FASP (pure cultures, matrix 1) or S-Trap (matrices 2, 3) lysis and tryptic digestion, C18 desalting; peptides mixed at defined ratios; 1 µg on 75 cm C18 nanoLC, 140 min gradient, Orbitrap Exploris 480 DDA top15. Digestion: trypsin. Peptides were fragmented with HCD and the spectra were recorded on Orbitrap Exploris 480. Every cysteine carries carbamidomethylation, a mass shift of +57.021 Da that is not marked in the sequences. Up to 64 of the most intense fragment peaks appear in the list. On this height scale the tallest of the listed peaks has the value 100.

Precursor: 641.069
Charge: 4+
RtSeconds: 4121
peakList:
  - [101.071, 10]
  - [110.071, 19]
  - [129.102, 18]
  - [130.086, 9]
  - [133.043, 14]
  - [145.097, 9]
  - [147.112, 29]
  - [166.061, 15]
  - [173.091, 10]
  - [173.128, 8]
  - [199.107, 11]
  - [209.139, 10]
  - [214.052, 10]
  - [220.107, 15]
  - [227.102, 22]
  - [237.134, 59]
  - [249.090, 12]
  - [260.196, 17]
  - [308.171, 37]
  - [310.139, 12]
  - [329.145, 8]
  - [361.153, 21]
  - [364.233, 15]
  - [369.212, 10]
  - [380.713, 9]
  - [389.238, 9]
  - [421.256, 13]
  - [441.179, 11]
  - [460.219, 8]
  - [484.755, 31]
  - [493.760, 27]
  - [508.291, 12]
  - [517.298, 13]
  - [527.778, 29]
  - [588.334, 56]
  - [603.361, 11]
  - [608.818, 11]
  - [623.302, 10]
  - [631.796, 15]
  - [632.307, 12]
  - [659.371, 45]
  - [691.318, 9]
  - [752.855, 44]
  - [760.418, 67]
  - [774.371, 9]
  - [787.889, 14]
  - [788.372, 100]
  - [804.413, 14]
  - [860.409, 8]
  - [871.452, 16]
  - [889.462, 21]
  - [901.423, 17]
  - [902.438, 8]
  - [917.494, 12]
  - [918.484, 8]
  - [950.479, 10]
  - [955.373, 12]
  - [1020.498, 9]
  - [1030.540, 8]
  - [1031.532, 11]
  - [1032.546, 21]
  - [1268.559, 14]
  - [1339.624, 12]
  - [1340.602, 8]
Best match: VHALSIGENSVHGSDAPETAAQEIK at M+1, probability 0.90
Formula: C108H174N32O40
Calculated monoisotopic mass: 2559.2565 Da
Precursor neutral mass: 2560.247 Da (M+1 peak)
Order not shown by the fragments: V1-H2, I6-A16
Ion assignments: [(147.112, "y1"), (260.196, "y2"), (389.238, "y3"), (517.298, "y4"), (588.334, "y5"), (659.371, "y6"), (760.418, "y7"), (380.713, "y7^2"), (889.462, "y8"), (493.760, "y9^2"), (237.134, "b2"), (308.171, "b3"), (421.256, "b4"), (508.291, "b5"), (129.102, "y1-H2O"), (130.086, "y1-NH3"), (871.452, "y8-H2O"), (484.755, "y9-H2O^2"), (603.361, "b6-H2O"), (209.139, "a2"), (145.097, "internal TA-CO"), (173.091, "internal TA"), (199.107, "internal PE-CO"), (227.102, "internal PE"), (329.145, "internal AQE"), (101.071, "immonium Q"), (110.071, "immonium H")]